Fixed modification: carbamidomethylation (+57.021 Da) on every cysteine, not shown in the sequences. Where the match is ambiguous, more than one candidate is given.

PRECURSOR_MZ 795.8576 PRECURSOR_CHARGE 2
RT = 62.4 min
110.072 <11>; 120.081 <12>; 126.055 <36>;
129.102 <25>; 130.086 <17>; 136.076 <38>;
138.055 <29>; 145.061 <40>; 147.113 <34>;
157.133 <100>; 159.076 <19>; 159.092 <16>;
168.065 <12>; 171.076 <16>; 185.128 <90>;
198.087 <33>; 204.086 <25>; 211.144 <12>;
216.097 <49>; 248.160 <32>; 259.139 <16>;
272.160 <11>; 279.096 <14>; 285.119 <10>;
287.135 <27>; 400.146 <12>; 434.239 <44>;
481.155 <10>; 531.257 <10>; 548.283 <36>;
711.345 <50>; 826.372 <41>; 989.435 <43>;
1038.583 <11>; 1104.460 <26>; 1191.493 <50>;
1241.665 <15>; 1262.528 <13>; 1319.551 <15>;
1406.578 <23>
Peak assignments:
* 129.102 = y1-H2O
* 130.086 = y1-NH3
* 136.076 = Y immonium
* 145.061 = int(SG)
* 147.113 = y1
* 157.133 = a2
* 159.076 = int(AS)
* 159.092 = W immonium
* 185.128 = b2
* 198.087 = int(ASG-H2O)
* 216.097 = int(ASG)
* 248.160 = y2
* 272.160 = b3
* 279.096 = int(DY)
* 287.135 = int(ASGA)
* 434.239 = y3
* 481.155 = int(SDYD)
* 531.257 = y4-NH3
* 548.283 = y4
* 711.345 = y5
* 826.372 = y6
* 989.435 = y7
* 1104.460 = y8
* 1191.493 = y9
* 1262.528 = y10
* 1319.551 = y11
* 1406.578 = y12
Matches:
1) IASGASDYDYNWTK - 99%
Modified residues: none | Calculated mass: 1589.6998 Da | Mass error: +0.5 ppm | Share of listed intensity explained: 81% | Bonds covered: 12 of 13 | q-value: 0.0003

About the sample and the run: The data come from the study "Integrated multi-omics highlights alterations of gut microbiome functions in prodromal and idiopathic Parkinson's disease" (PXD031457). Recorded for this sample: organism: human gut metagenome; material: feces. Proteolysis was carried out with trypsin. Instrument of acquisition: Q Exactive HF.